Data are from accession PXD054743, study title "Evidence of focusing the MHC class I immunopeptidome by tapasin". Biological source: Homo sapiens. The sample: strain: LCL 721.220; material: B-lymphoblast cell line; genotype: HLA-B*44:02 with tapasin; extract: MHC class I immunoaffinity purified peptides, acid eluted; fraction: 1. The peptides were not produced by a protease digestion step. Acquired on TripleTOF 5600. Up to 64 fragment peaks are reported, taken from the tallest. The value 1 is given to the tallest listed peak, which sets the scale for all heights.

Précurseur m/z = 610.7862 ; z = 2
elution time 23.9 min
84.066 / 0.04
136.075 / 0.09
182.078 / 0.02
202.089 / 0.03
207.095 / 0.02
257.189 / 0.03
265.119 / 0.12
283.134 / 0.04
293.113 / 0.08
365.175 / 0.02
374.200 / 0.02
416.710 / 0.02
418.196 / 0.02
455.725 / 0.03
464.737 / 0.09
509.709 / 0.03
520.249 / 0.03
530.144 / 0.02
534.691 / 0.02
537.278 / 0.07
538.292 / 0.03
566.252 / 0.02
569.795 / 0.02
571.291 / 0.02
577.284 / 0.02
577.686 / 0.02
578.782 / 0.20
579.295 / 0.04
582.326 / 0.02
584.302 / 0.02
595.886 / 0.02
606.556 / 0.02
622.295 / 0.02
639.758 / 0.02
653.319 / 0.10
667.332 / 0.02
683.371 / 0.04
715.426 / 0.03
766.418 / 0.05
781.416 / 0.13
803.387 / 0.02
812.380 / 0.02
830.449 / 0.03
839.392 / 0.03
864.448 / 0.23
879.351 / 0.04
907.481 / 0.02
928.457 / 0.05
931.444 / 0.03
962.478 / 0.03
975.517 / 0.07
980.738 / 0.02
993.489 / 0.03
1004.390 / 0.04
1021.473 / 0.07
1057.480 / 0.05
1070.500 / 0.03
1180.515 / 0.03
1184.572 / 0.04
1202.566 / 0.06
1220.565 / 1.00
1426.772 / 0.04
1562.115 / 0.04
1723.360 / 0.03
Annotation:
| m/z | ion |
|---|---|
| 182.078 | y1+ +Y |
| 283.134 | y2+ +T |
| 538.292 | y4+ +RV |
| 653.319 | y5+ +D |
| 781.416 | y6+ +K |
| 928.457 | y7+ +M[Oxidation] |
| 464.737 | y7++ |
| 1057.480 | y8+ +E |
| 293.113 | b2+ +YE |
| 520.249 | b8++ |
| 455.725 | y7-H2O++ |
| 1021.473 | b8-H2O+ |
| 265.119 | a2+ |
| 578.782 | precursor-CH4SO++ |
| 1220.565 | precursor+ |
| 136.075 | immonium Y |
Possible identities: {"YEM[Oxidation]KDRVTY": "almost certain"}
Molecular formula: C53H81N13O18S
Theoretical neutral mass: 1219.5543 Da
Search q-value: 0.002
From protein: Dedicator of cytokinesis protein 8 (DOCK8, Q8NF50)
Protein's organism: Homo sapiens
Measured neutral mass: 1219.558 Da